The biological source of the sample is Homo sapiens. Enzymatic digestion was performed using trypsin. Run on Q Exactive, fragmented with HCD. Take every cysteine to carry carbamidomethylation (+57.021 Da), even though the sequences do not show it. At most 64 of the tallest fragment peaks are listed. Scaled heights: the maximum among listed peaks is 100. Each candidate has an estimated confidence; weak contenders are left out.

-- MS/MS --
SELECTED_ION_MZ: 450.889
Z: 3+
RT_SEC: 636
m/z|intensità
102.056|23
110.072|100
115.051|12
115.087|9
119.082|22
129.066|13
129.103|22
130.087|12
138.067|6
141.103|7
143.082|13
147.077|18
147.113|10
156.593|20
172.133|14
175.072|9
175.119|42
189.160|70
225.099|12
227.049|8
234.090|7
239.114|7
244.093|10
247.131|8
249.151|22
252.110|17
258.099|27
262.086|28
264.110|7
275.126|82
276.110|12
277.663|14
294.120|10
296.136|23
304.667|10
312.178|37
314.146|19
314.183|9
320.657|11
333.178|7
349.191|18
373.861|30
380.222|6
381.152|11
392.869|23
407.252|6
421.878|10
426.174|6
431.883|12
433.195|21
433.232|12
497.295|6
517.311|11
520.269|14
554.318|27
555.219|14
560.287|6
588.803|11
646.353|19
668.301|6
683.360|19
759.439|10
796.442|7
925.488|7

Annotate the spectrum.
y1 +R at 175.12, y2 +H at 312.18, y2++ at 156.59, y3 +K[+114.0429] at 554.32, y3++ at 277.66, y4 +E at 683.36, y5 +L at 796.44, y6 +E at 925.49, y7++ +N at 520.27, y8++ +H at 588.80, y8+++ at 392.87, y9+++ +S at 421.88, b2 +SS at 175.07, b4 +HN at 426.17, b5 +E at 555.22, b6 +L at 668.30, y4-H2O++ at 333.18, b3-H2O at 294.12, a2 at 147.08, HNE internal at 381.15, Imm-E at 102.06, Imm-H at 110.07

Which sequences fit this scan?
* SSHNELEK[+114.0429]HR, probability 0.99